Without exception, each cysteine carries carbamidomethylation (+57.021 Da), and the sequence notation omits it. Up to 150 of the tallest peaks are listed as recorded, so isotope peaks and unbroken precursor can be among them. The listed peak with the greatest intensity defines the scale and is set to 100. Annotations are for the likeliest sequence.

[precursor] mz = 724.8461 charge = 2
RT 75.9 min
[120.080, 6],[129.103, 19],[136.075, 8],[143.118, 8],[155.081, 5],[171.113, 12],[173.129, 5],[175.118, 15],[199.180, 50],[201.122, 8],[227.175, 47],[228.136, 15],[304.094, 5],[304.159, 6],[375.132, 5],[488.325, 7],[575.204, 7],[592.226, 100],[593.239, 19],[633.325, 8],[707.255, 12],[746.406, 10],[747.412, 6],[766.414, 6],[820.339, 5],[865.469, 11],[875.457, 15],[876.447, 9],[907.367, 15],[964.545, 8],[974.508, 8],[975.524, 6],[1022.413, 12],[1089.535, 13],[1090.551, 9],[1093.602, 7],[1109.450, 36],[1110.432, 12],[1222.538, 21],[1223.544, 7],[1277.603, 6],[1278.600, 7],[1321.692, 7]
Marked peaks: 175.118 y1, 592.226 y4, 707.255 y5, 820.339 y6, 907.367 y7, 1022.413 y8, 1109.450 y9, 1222.538 y10, 227.175 b2, 575.204 y4-NH3, 199.180 a2, 173.129 int IS-CO, 201.122 int IS, 1223.544 y10+i
Putative peptide: ILISDSLDPCCR (confidence 99%)
Mods: only the fixed ones | Monoisotopic mass: 1447.6799 Da | Error: -1.6 ppm | Explained intensity: 57% | Bonds covered: 8 of 11 | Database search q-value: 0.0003 | Protein match: D-3-phosphoglycerate dehydrogenase (Phgdh, O08651) | Taxon: Rattus norvegicus | Residues the ladder does not order: P9-C11
Likely co-fragmented peptide: VAGMDVELTVEER (2+), giving 171.113 b2, 304.159 y2, 746.406 y6, 974.508 y8, 1089.535 y9, 1277.603 y11

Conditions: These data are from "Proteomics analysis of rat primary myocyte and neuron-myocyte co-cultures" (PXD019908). The specimen is from Rattus norvegicus. Recorded for this sample: material: neonatal cardiomyocyte and sympathetic neuron co-culture cells; treatment: co-culture with sympathetic stellate neurons. The proteins had been digested by trypsin. Acquired on Q Exactive.